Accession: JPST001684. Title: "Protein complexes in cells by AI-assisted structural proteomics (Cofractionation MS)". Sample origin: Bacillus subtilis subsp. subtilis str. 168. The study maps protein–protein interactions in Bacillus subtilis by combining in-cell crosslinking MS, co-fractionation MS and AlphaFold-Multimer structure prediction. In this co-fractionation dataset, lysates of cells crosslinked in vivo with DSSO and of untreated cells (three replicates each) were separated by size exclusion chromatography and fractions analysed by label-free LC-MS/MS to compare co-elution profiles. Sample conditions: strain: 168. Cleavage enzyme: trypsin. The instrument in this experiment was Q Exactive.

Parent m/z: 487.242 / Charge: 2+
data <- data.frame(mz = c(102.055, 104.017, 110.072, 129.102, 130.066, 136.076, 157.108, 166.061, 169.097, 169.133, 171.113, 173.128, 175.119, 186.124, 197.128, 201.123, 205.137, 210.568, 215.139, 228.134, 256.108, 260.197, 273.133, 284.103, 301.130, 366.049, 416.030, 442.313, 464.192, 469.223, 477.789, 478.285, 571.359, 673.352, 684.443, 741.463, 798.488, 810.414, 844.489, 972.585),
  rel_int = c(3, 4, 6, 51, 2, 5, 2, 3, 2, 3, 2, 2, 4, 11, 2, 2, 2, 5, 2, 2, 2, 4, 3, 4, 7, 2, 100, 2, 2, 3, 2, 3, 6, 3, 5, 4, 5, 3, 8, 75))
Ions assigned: H immonium 110.072 | y1-H2O 129.102 | Y immonium 136.076 | y2 260.197 | a2 273.133 | b2 301.130 | b3 464.192 | y5 673.352 | y6 810.414
Peptide matches:
#1 YHYYSLK (confidence 60%)
#2 something else (confidence 40%)
Observed mass: 972.469 Da